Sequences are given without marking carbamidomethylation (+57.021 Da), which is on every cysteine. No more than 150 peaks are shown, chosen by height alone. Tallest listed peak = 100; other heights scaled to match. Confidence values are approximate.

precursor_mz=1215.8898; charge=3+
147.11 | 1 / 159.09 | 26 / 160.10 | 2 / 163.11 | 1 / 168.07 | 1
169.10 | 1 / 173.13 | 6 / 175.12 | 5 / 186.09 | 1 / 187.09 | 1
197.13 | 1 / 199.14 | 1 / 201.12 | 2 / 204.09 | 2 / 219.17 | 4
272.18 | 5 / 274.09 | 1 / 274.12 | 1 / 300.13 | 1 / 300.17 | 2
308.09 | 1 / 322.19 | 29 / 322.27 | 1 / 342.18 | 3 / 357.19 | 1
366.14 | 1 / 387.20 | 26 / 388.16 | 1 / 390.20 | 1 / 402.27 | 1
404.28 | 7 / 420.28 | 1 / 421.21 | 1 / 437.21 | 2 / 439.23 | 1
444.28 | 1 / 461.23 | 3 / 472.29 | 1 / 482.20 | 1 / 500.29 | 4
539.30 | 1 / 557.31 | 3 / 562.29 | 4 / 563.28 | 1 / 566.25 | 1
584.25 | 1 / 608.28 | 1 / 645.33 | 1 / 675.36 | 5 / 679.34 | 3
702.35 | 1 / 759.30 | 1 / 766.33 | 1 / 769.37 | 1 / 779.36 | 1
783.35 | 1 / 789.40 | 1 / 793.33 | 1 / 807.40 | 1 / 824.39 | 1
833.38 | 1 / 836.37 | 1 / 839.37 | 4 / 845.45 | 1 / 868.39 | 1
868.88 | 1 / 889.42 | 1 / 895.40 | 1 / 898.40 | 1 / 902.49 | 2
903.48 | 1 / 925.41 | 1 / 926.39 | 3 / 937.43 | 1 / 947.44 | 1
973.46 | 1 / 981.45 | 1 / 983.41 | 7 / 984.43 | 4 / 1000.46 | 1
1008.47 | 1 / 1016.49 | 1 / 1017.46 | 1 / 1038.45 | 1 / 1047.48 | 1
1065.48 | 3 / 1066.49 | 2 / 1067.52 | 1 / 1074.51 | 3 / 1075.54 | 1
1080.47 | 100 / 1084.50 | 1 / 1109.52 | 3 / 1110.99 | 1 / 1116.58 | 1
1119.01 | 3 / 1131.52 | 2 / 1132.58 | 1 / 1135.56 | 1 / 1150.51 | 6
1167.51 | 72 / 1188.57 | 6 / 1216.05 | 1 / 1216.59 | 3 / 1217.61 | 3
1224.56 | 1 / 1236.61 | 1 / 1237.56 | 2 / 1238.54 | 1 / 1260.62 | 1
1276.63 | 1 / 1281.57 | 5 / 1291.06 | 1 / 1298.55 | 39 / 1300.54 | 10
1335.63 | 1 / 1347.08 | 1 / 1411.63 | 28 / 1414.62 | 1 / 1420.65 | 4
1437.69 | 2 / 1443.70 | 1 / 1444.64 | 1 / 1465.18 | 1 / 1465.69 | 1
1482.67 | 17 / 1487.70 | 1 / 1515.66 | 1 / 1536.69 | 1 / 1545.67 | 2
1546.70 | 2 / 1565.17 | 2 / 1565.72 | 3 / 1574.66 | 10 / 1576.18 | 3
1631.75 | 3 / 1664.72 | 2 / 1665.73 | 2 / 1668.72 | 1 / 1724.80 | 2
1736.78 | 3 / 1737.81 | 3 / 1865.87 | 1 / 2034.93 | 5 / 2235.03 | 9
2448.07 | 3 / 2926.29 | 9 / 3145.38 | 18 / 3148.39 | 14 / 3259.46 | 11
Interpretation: SLWIGYSFLMHTGAGDQGGGQALMSPGSCLEDFR, very strong, 99%
PTMs: only the fixed ones
Formula: C159H237N43O50S3
Calculated mass: 3644.6487 Da
Matched intensity: 66%
Backbone bonds with an ion: 20 of 33
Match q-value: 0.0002
Species: Homo sapiens
Explained peaks: 159.09 = imm. W, 160.10 = imm. W iso1, 173.13 = a2, 175.12 = y1, 186.09 = int(QG), 201.12 = b2, 272.18 = int(LW-CO), 300.13 = int(QGGG), 300.17 = int(LW), 322.19 = y2, 357.19 = int(WIG), 387.20 = b3, 421.21 = int(IGYS), 437.21 = y3, 472.29 = a4, 500.29 = b4, 539.30 = b5-H2O, 557.31 = b5, 566.25 = y4, 584.25 = y10²⁺, 679.34 = y5, 807.40 = b7, 839.37 = y6, 926.39 = y7, 981.45 = b19-NH3²⁺, 983.41 = y8, 1080.47 = y9, 1109.52 = b22-NH3²⁺, 1167.51 = y10, 1298.55 = y11, 1411.63 = y12, 1482.67 = y13, 1565.17 = y30-NH3²⁺, 2235.03 = b22, 2448.07 = y24, 2926.29 = y28, 3259.46 = y31

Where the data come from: Species: Homo sapiens. Experimental condition: material: kidney glomeruli (laser-microdissected, FFPE biopsy); clinical group: primary focal segmental glomerulosclerosis. Protease: trypsin. Instrument for these spectra: Q Exactive.